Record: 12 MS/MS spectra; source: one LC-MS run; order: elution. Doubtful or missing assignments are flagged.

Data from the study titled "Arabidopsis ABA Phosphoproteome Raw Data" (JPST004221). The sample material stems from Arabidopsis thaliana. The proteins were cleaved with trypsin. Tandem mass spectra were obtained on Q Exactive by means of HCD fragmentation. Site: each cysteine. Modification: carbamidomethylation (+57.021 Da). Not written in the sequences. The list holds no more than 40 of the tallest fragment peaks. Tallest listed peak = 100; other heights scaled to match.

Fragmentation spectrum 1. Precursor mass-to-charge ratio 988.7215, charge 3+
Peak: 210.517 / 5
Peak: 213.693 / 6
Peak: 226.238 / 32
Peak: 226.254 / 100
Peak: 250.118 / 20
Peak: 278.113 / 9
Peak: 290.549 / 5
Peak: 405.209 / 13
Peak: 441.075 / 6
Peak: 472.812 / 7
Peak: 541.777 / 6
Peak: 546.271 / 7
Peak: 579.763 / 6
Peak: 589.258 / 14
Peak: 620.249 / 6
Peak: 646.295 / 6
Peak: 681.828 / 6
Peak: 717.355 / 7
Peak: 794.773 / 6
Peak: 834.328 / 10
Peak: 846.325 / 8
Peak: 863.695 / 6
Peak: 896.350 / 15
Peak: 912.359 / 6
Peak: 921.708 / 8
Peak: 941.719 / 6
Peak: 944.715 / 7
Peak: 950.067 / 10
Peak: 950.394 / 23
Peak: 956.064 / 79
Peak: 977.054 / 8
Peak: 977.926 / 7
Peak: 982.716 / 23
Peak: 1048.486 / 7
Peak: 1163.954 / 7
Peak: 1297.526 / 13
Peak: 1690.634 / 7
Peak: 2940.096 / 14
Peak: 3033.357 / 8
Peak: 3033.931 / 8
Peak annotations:
250.12 → a2
278.11 → b2
405.21 → y4
589.26 → y6-H3PO4
646.30 → y12-H3PO4++
717.36 → y7-H3PO4
834.33 → y14++
896.35 → y25+++
912.36 → b8
956.06 → parent-H3PO4+++
982.72 → parent-H2O+++
1048.49 → y10-H3PO4
1163.95 → y21++
1297.53 → b13
1690.63 → b16
Sequences that fit:
1) NYSGTDHHGAAADYDDQTETKS(ph)DNGSK (prob. 85%)
PTMs: phosphorylation on S22 | Formula: C116H171N36O54P | Theoretical neutral mass: 2963.1479 Da | Bond coverage: 6 of 26

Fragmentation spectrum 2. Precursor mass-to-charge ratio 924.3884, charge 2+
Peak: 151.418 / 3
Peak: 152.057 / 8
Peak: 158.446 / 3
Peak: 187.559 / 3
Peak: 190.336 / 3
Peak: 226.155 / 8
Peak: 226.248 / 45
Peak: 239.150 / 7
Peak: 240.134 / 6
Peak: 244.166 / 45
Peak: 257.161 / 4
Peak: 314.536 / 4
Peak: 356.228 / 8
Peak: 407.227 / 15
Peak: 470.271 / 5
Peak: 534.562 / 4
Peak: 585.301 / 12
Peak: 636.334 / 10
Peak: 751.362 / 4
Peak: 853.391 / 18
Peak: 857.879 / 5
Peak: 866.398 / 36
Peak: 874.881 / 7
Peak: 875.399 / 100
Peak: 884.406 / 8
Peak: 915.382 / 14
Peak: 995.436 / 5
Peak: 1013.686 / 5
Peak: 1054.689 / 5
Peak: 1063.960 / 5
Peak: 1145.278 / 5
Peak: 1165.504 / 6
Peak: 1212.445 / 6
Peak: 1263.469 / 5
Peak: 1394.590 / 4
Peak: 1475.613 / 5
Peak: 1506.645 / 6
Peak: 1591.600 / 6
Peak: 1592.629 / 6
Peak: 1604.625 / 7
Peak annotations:
226.16 → y2-H2O
239.15 → b2-H2O
240.13 → b2-NH3
244.17 → y2
257.16 → b2
356.23 → b3
407.23 → y3
470.27 → b4
585.30 → b5
636.33 → y5
751.36 → y6
866.40 → y7
875.40 → parent-H3PO4++
884.41 → b8-H3PO4
915.38 → parent-H2O++
995.44 → y8
1165.50 → y10-H3PO4
1212.45 → b10
1263.47 → y10
1394.59 → y12-H3PO4
1506.65 → b13-H3PO4
1591.60 → y13
1604.63 → b13
Sequences that fit:
1) KQVNDTS(ph)EDDTQYPK (prob. 50%)
2) KQVNDT(ph)SEDDTQYPK (prob. 45%)

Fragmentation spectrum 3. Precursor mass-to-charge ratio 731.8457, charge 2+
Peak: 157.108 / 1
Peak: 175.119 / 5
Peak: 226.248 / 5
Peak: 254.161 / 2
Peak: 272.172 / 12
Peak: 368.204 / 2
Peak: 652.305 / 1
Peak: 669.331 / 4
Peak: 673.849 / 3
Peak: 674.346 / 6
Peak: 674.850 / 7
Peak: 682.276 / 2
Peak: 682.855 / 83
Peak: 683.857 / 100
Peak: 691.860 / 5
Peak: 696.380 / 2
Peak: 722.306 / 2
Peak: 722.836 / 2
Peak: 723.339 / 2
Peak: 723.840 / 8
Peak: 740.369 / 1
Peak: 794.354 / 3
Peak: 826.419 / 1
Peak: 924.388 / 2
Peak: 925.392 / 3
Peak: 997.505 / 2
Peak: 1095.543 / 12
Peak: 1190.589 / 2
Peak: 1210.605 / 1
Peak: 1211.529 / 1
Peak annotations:
157.11 → y1-H2O
175.12 → y1
368.20 → b4-H3PO4
652.31 → y6-NH3
669.33 → y6
682.86 → parent-H3PO4++
696.38 → b8-H3PO4
722.84 → parent-H2O++
723.34 → parent-H2O++ isotope
740.37 → y7
794.35 → b8
997.51 → y10
1190.59 → b13-H3PO4
Sequences that fit:
1) RAAS(ph)GSLAPPNADR (prob. 90%)
PTMs: phosphorylation on S4 | Formula: C56H96N21O23P | Theoretical neutral mass: 1461.6726 Da | Bond coverage: 4 of 13 | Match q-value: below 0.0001

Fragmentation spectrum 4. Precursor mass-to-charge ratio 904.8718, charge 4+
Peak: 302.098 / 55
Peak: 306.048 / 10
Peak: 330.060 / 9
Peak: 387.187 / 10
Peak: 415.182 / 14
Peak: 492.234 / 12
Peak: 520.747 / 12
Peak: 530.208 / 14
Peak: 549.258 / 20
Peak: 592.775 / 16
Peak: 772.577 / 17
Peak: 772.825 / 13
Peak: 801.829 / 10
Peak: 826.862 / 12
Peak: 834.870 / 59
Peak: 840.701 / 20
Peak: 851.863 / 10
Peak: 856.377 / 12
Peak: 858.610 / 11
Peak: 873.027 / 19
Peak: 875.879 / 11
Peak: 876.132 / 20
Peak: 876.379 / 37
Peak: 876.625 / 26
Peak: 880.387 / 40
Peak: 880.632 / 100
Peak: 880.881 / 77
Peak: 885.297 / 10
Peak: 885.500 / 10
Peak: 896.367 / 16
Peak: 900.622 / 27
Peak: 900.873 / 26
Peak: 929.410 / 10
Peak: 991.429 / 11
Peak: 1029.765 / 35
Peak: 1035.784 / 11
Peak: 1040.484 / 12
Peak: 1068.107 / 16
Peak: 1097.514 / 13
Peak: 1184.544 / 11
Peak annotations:
302.10 → b3
387.19 → a4
415.18 → b4
492.23 → y10++
520.75 → y11++
530.21 → b5
549.26 → y12++
592.78 → y13++
834.87 → y19++
880.39 → parent-H3PO4++++
880.63 → parent-H3PO4++++ isotope
880.88 → parent-H3PO4++++ 2nd isotope
900.62 → parent-NH3++++
900.87 → parent-NH3++++ isotope
1029.77 → y32+++
1040.48 → y11
1068.11 → y33+++
1097.51 → y12
1184.54 → y13
Sequences that fit:
1) DADIDPNEHSSAGKDQST(ph)PGSGGESGGGGGGDNHITR (prob. 40%)
2) DADIDPNEHS(ph)SAGKDQSTPGSGGESGGGGGGDNHITR (prob. 15%)
3) DADIDPNEHSS(ph)AGKDQSTPGSGGESGGGGGGDNHITR (prob. 15%)
4) DADIDPNEHSSAGKDQS(ph)TPGSGGESGGGGGGDNHITR (prob. 15%)

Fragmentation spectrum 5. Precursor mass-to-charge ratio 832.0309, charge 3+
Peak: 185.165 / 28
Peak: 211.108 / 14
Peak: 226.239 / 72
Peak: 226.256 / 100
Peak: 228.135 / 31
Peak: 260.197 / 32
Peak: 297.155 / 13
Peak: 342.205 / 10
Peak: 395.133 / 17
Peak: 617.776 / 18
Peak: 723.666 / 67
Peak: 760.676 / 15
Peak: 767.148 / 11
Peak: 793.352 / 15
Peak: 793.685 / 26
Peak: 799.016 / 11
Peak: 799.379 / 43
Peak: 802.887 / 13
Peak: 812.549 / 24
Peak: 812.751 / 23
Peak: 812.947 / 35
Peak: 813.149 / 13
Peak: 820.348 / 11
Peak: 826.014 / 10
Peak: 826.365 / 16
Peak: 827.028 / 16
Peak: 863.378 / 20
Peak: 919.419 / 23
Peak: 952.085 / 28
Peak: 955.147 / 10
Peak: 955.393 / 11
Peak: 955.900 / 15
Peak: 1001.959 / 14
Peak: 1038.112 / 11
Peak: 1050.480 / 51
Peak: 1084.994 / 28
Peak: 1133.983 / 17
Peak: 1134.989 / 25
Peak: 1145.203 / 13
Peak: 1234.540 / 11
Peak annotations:
211.11 → b2-NH3
228.14 → b2
260.20 → y2
297.16 → b3-H3PO4
395.13 → b3
617.78 → y11++
799.02 → y21+++
799.38 → parent-H3PO4+++
826.37 → parent-NH3+++
863.38 → y8
1001.96 → y18++
1050.48 → y19++
1084.99 → y20-H3PO4++
1133.98 → y20++
1234.54 → y11
Sequences that fit:
1) VQS(ph)PSSNMVIHPHHSGDNDDIK (prob. 90%)
PTMs: phosphorylation on S3 | Formula: C100H157N32O39PS | Theoretical neutral mass: 2493.0744 Da | Bond coverage: 7 of 21 | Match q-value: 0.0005

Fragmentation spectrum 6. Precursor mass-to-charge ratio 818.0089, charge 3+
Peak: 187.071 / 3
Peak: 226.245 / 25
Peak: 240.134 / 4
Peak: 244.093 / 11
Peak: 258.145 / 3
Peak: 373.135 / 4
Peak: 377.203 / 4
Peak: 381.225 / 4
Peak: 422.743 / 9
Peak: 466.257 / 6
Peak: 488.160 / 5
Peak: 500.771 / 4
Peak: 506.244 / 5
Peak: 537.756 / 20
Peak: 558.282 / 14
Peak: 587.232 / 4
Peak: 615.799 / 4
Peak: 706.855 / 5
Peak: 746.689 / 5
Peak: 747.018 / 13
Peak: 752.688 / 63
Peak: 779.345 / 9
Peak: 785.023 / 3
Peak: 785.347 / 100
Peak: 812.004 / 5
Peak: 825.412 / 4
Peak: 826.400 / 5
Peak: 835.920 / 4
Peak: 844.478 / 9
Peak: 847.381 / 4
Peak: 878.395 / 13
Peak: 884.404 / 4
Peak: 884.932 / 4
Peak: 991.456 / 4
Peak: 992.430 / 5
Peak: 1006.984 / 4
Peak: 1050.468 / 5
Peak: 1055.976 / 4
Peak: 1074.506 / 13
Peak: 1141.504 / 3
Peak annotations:
187.07 → GE internal
244.09 → b3
258.15 → y2-H2O
373.14 → b4
377.20 → y3
422.74 → y7++
466.26 → y8++
488.16 → b5
500.77 → y9-H3PO4++
506.24 → y4
558.28 → y10-H3PO4++
587.23 → b6
615.80 → y11-H3PO4++
785.35 → parent-H3PO4+++
812.00 → parent-H2O+++
844.48 → y7
884.40 → y15-H3PO4++
991.46 → y17-H3PO4++
1055.98 → y18-H3PO4++
1141.50 → b11-H3PO4
Sequences that fit:
1) GGEEDVEKS(ph)LDDS(ph)SPLKETEK (prob. 65%)
2) GGEEDVEKS(ph)LDDSS(ph)PLKETEK (prob. 35%)

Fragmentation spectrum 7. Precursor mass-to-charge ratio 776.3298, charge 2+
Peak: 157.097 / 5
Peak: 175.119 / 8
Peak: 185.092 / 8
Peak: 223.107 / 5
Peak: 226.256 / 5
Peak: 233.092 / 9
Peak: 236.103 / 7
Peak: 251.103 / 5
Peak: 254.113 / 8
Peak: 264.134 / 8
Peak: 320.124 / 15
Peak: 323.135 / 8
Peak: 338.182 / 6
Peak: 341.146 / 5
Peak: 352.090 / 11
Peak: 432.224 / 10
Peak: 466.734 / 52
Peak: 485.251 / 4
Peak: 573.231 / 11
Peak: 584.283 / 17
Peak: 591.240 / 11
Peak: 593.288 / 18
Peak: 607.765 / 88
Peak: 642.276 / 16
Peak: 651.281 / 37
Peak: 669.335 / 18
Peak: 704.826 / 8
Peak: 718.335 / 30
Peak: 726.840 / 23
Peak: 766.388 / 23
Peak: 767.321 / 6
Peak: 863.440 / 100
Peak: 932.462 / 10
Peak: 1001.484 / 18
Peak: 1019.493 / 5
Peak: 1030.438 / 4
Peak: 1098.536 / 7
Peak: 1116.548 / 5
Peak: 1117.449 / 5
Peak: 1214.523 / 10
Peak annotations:
157.10 → SP-CO internal
175.12 → y1
185.09 → SP internal
223.11 → a2
233.09 → b2-H2O
251.10 → b2
320.12 → b3-H2O
338.18 → y2
352.09 → PSS(ph) internal
432.22 → y7++
466.73 → y8-H3PO4++
485.25 → y3
591.24 → b6-H3PO4
607.77 → y10++
642.28 → y11-H2O++
651.28 → y11++
669.34 → y5
766.39 → y6
767.32 → parent-H2O++
863.44 → y7
932.46 → y8-H3PO4
1019.49 → y9-H3PO4
1030.44 → y8
1116.55 → y10-H3PO4
1214.52 → y10
Sequences that fit:
1) YSSPSS(ph)PPPSFYR (prob. 99%)
PTMs: phosphorylation on S6 | Formula: C68H95N16O24P | Theoretical neutral mass: 1550.6443 Da | Bond coverage: 9 of 12 | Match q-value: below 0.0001

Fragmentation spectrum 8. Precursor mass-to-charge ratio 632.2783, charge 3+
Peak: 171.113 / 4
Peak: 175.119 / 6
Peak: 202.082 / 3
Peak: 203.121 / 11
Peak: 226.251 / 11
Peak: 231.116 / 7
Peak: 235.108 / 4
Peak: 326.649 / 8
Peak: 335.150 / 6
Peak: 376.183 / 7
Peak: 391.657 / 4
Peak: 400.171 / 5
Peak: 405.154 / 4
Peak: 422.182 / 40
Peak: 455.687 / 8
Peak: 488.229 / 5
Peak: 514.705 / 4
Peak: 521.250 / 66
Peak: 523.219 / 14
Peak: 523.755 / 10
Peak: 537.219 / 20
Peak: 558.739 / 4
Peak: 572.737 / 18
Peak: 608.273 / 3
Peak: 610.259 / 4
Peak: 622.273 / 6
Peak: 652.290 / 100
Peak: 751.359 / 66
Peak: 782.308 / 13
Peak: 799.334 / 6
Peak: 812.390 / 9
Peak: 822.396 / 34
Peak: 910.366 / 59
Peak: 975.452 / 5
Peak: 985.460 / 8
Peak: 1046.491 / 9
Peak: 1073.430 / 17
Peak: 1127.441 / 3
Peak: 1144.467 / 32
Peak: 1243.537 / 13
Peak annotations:
171.11 → GL internal
175.12 → y1
203.12 → VM-CO internal
231.12 → VM internal
235.11 → YA internal
326.65 → y5++
335.15 → y2
376.18 → y6++
391.66 → b8++
405.15 → y3-NH3
422.18 → y3
455.69 → b9++
488.23 → b10-H3PO4++
521.25 → y4
537.22 → b10++
572.74 → b11++
610.26 → b6
622.27 → b12++
652.29 → y5
751.36 → y6
782.31 → b8
812.39 → b9-H3PO4
822.40 → y7
910.37 → b9
975.45 → b10-H3PO4
985.46 → y8
1046.49 → b11-H3PO4
1073.43 → b10
1127.44 → b11-NH3
1144.47 → b11
1243.54 → b12
Sequences that fit:
1) KGS(ph)GLSGDQYAVMVSCR (prob. 75%)
2) KGSGLS(ph)GDQYAVMVSCR (prob. 25%)

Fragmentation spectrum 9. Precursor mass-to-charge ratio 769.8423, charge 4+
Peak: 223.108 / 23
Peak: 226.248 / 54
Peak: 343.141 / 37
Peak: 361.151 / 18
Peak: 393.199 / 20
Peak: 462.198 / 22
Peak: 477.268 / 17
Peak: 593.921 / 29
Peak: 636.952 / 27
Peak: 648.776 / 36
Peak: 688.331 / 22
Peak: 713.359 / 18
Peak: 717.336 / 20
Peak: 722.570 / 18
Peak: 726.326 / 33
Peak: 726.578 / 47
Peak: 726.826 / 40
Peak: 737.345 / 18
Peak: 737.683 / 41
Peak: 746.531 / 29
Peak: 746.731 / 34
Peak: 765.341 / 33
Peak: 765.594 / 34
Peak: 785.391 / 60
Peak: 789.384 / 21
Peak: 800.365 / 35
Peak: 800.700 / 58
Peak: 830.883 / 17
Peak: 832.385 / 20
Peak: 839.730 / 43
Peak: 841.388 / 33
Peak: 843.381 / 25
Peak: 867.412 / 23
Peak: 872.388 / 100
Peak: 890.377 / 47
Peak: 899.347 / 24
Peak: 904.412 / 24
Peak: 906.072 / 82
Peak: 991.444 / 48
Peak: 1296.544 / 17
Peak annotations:
343.14 → b3-H2O
361.15 → b3
393.20 → y8++
462.20 → b4
593.92 → y17+++
726.33 → y26++++
726.58 → y26++++ isotope
726.83 → y26++++ 2nd isotope
765.34 → parent-H2O++++
765.59 → parent-H2O++++ isotope
785.39 → y8
800.37 → y22+++
800.70 → y22+++ isotope
841.39 → y17-H3PO4++
843.38 → y23+++
872.39 → y24+++
890.38 → y17++
906.07 → y25+++
Sequences that fit:
1) SSWTSESYQLKPQSS(ph)FSGSHPSGSPNAR (prob. 30%)
2) SSWTSESYQLKPQSSFS(ph)GSHPSGSPNAR (prob. 30%)
3) SSWTSESYQLKPQS(ph)SFSGSHPSGSPNAR (prob. 20%)
4) SSWTSESYQLKPQSSFSGS(ph)HPSGSPNAR (prob. 10%)

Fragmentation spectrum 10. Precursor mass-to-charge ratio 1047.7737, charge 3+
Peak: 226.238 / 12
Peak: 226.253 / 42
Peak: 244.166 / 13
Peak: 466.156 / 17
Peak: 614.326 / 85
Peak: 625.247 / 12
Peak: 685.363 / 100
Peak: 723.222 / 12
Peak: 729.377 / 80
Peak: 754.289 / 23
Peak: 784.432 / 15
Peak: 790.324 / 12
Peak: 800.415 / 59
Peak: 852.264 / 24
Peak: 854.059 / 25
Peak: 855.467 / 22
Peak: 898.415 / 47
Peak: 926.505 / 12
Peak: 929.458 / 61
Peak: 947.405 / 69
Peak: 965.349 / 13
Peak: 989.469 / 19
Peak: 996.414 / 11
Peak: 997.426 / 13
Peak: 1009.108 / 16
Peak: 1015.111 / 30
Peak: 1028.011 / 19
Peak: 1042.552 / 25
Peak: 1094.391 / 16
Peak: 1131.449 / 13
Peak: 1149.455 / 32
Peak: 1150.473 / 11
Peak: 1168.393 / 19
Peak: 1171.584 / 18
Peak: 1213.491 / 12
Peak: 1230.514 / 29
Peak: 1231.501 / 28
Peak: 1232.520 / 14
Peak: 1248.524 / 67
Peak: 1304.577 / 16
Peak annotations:
723.22 → PEAS(ph)EE internal
729.38 → y6
790.32 → b8
800.42 → y7
898.42 → y16-H3PO4++
929.46 → y8
947.41 → y16++
1015.11 → parent-H3PO4+++
1131.45 → b11-H2O
1149.46 → b11
1171.58 → y10
1230.51 → b12-H2O
1231.50 → b12-NH3
1232.52 → y21-NH3++
1248.52 → b12
Sequences that fit:
1) TGGNTETETEEVPEAS(ph)EEEIEAPVQEEK (prob. 90%)
PTMs: phosphorylation on S16 | Formula: C125H198N31O61P | Theoretical neutral mass: 3140.3082 Da | Bond coverage: 7 of 27

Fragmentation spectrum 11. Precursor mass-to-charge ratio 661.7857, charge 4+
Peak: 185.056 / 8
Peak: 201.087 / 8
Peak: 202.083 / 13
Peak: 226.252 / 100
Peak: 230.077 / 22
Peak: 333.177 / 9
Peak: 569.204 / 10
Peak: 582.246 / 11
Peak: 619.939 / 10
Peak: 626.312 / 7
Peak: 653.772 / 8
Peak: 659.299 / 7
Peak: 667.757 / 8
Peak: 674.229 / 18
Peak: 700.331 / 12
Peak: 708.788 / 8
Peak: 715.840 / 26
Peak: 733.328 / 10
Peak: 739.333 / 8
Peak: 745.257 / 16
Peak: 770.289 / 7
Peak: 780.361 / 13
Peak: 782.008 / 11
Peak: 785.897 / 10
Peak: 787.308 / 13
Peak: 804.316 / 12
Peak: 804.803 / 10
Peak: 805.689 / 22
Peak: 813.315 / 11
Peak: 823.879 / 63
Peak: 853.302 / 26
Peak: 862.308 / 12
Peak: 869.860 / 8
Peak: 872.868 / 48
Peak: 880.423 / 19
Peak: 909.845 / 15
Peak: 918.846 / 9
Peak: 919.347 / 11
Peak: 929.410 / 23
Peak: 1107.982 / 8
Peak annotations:
201.09 → AE internal
202.08 → a2
230.08 → b2
333.18 → y3
582.25 → y15+++
619.94 → y16+++
659.30 → y12-H3PO4++
674.23 → b6
715.84 → y13-H3PO4++
770.29 → b7-NH3
780.36 → y14-H3PO4++
782.01 → y20+++
787.31 → b7
805.69 → y21+++
823.88 → y15-H3PO4++
872.87 → y15++
880.42 → y16-H3PO4++
929.41 → y16++
1107.98 → y19++
Sequences that fit:
1) NDAEEDLLSELS(ph)EGEKDKNDGEK (prob. 90%)
PTMs: phosphorylation on S12 | Formula: C103H167N28O51P | Theoretical neutral mass: 2643.1073 Da | Bond coverage: 7 of 22

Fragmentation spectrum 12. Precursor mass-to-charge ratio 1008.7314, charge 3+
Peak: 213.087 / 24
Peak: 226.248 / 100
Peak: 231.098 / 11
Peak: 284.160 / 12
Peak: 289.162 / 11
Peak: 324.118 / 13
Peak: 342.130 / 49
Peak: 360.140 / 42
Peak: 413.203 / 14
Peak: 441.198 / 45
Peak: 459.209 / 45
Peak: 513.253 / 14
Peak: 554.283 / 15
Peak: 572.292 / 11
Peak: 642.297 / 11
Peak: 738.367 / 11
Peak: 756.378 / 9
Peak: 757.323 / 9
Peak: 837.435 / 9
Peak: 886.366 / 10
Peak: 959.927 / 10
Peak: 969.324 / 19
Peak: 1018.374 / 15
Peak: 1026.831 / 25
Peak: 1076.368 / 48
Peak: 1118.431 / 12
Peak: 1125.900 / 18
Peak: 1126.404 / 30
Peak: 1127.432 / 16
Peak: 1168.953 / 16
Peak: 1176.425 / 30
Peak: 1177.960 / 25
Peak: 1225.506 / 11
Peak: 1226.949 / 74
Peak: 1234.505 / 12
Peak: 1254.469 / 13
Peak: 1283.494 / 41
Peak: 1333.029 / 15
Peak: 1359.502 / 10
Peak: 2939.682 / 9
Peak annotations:
213.09 → b2-H2O
231.10 → b2
289.16 → y2
342.13 → b3-H2O
360.14 → b3
441.20 → b4-H2O
459.21 → b4
513.25 → y4
554.28 → b5-H2O
572.29 → b5
642.30 → y5
756.38 → b7-H2O
757.32 → y6
886.37 → y7
969.32 → y16++
1026.83 → y17++
1076.37 → y18++
1125.90 → y19++
1126.40 → y19++ isotope
1127.43 → y20-H3PO4++
1176.43 → y20++
1177.96 → y21-H3PO4++
1226.95 → y21++
1234.51 → y22-H3PO4++
1283.49 → y22++
1333.03 → y23++
1359.50 → y12-H3PO4
Sequences that fit:
1) ETEVITTVVDSYDDSSS(ph)DDEDESHNR (prob. 45%)
2) ETEVITTVVDSYDDSS(ph)SDDEDESHNR (prob. 30%)
3) ETEVITTVVDSYDDS(ph)SSDDEDESHNR (prob. 20%)
4) ETEVITTVVDS(ph)YDDSSSDDEDESHNR (prob. 5%)